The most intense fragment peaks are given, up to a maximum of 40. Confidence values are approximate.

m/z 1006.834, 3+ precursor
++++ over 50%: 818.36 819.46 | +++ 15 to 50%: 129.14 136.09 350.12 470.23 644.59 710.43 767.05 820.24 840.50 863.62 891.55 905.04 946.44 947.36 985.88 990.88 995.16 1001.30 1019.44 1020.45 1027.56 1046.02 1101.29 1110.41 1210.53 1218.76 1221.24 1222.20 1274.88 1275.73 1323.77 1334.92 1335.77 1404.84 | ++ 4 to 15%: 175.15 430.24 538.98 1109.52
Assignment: LVHN[Deamidated]GNPNRTLAMIFETYQPGTTTGER [60%]; else LVHNGNPN[Deamidated]RTLAMIFETYQPGTTTGER [10%]; else LVHNGN[Deamidated]PNRTLAMIFETYQPGTTTGER [5%]
These differ only in where the modification sits.
Neutral mass: 3017.480 Da
Ions assigned (best match):
mz,ion
175.15,y1
818.36,y8
946.44,y9
1109.52,y10
1210.53,y11
1334.92,y24^2
350.12,b3
710.43,b13^2
767.05,b14^2
840.50,b15^2
905.04,b16^2
1101.29,b19^2
136.09,imm. Y

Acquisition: Cleavage enzyme: trypsin. Acquired on Orbitrap Fusion with HCD. Fragment tolerance: 0.5 m/z.